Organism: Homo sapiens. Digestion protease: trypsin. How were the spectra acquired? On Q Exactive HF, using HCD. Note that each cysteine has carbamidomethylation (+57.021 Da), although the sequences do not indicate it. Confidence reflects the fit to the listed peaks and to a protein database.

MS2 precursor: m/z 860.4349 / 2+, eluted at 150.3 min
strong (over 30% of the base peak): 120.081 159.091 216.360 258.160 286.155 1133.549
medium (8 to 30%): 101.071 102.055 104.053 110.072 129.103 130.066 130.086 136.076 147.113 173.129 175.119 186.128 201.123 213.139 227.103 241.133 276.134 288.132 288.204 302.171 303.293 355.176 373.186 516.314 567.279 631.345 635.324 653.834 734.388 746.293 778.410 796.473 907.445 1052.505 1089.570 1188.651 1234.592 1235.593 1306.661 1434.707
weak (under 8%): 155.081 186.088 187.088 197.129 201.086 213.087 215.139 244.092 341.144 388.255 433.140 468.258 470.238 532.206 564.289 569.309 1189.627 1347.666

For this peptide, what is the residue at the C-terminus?
Lysine (K).

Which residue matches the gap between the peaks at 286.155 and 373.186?
A difference of 87.031 is observed; it matches serine (S), residue mass 87.032.

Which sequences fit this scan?
WVSLTPEEFDQLQK
Confidence: 99%

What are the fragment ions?
y1 = 147.113 | y3 = 388.255 | y4 = 516.314 | y5 = 631.345 | y6 = 778.410 | y7 = 907.445 | y9 = 1133.549 | y9^2+ = 567.279 | y10 = 1234.592 | y11 = 1347.666 | y12 = 1434.707 | b2 = 286.155 | b3 = 373.186 | y1-18 = 129.103 | y1-17 = 130.086 | b3-18 = 355.176 | b4-18 = 468.258 | b5-18 = 569.309 | a2 = 258.160 | int SL-28 = 173.129 | int LT-18 = 197.129 | int SL = 201.123 | int LT = 215.139 | int PE = 227.103 | int DQ = 244.092 | int SLT = 302.171 | imm. Q = 101.071 | imm. E = 102.055 | imm. F = 120.081 | imm. W = 159.091 | y10 isotope = 1235.593

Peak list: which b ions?
b2 and b3.

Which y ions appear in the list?
y1, y3, y4, y5, y6, y7, y9, y10, y11 and y12.

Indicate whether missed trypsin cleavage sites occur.
None.

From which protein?
Diacylglycerol kinase gamma (DGKG, P49619), residues 6 to 19.